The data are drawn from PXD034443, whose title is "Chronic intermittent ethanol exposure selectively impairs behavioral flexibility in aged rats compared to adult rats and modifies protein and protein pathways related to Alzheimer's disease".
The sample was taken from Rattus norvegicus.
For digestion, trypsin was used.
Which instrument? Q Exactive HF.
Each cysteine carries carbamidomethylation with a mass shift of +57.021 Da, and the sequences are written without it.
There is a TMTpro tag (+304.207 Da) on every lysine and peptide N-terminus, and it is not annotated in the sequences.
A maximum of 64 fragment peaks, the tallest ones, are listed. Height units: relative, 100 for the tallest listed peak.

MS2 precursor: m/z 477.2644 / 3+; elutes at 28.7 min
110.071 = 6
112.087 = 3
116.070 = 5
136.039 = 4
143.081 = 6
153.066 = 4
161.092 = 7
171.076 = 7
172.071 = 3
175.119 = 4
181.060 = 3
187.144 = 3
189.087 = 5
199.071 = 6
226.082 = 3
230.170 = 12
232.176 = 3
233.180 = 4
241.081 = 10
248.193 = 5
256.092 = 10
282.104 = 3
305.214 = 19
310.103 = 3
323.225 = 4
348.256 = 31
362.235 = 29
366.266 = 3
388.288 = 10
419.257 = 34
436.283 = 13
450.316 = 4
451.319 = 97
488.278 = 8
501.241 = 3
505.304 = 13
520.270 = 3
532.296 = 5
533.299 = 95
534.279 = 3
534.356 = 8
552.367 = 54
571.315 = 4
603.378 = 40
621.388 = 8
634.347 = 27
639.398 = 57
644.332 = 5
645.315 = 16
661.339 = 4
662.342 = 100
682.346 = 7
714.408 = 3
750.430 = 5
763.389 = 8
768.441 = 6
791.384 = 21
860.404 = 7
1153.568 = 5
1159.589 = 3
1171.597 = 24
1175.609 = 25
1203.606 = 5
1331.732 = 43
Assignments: 451.319 (y1 +K), 552.367 (y2 +T), 639.398 (y3 +S), 768.441 (y4 +E), 362.235 (b1 +G), 419.257 (b2 +G), 533.299 (b3 +N), 662.342 (b4 +E), 791.384 (b5 +E), 534.356 (y2-H2O), 621.388 (y3-H2O), 750.430 (y4-H2O), 644.332 (b4-H2O), 645.315 (b4-NH3), 860.404 (b6-H2O), 505.304 (a3), 634.347 (a4), 763.389 (a5), 161.092 (internal ST-CO), 171.076 (internal ST-H2O), 172.071 (internal GN), 189.087 (internal ST), 305.214 (tag ion)
Best candidate: GGNEESTK
Probability: 99%
Monoisotopic mass: 1428.7706 Da
Precursor error: +0.6 ppm
Explained intensity: 65%
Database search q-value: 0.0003